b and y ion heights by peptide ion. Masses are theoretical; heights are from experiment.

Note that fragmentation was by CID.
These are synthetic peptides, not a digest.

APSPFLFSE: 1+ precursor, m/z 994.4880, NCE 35
353.182 [1] [b4]
382.161 [2] [y3]
495.245 [4] [y4]
500.250 [7] [b5]
613.334 [31] [b6]
642.313 [1] [y5]
739.366 [100] [y6]
760.403 [76] [b7]
826.398 [24] [y7]
847.435 [23] [b8]
923.451 [14] [y8]

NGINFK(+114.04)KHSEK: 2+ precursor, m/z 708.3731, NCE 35
276.155 [7] [y2]
285.156 [25] [b3]
314.674 [3] [y5^2+]
363.187 [38] [y3]
394.706 [5] [b6^2+]
399.199 [6] [b4]
435.743 [1] [y6^2+]
458.754 [4] [b7^2+]
500.246 [57] [y4]
509.277 [12] [y7^2+]
527.283 [5] [b8^2+]
546.267 [13] [b5]
566.299 [47] [y8^2+]
570.799 [12] [b9^2+]
622.841 [34] [y9^2+]
628.341 [36] [y5]
635.320 [100] [b10^2+]
651.352 [71] [y10^2+]
788.405 [23] [b6]
870.479 [35] [y6]
916.500 [18] [b7]
1017.548 [27] [y7]
1053.559 [4] [b8]
1131.591 [42] [y8]
1140.591 [11] [b9]
1269.633 [8] [b10]

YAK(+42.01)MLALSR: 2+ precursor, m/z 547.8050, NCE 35
175.119 [3] [y1]
235.108 [9] [b2]
262.151 [22] [y2]
375.235 [25] [y3]
405.213 [86] [b3]
430.755 [74] [y7^2+]
446.272 [51] [y4]
466.273 [11] [y8^2+]
536.254 [16] [b4]
559.356 [51] [y5]
649.338 [20] [b5]
690.397 [100] [y6]
720.375 [17] [b6]
833.459 [16] [b7]
860.502 [39] [y7]
920.491 [3] [b8]
931.539 [5] [y8]